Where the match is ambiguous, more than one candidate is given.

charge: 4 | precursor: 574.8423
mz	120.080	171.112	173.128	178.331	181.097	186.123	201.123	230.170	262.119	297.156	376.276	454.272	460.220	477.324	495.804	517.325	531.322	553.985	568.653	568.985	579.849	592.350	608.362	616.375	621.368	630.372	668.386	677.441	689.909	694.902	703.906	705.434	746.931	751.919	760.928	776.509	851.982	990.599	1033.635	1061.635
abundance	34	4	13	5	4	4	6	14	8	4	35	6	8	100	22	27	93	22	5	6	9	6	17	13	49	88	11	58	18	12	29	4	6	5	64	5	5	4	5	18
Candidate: [TMT6plex]-TK[TMT6plex]STGGAPTFNVTVTK[TMT6plex]
Confidence: 0.99
Calculated mass: 2295.3407 Da
Intensity explained: 81%
Source protein: Profilin-1 (PFN1, P07737)
Location: 90-105
Protein's organism: Homo sapiens
Neutral mass: 2295.340 Da
Annotated peaks: 376.28 y1, 477.32 y2, 677.44 y4, 776.51 y5, 990.60 b6, 495.80 b6++, 1061.64 b7, 531.32 b7++, 579.85 b8++, 630.37 b9++, 703.91 b10++, 760.93 b11++, 621.37 b9-H2O++, 694.90 b10-H2O++, 751.92 b11-H2O++, 851.98 b13-H2O++, 1033.64 a7, 173.13 int VT-CO, 201.12 int VT, 262.12 int FN, 460.22 int PTFN, 120.08 immonium F, 230.17 cleaved tag

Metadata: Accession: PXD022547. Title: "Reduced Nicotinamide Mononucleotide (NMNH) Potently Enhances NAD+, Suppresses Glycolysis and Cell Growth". The sample comes from Homo sapiens. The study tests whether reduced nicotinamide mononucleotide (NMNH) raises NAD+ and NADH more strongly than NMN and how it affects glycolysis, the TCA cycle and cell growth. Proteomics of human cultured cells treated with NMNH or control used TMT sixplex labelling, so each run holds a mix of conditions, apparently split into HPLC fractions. Proteins were proteolysed with trypsin. The measurements used Orbitrap Fusion Lumos as the mass spectrometer and HCD for fragmentation.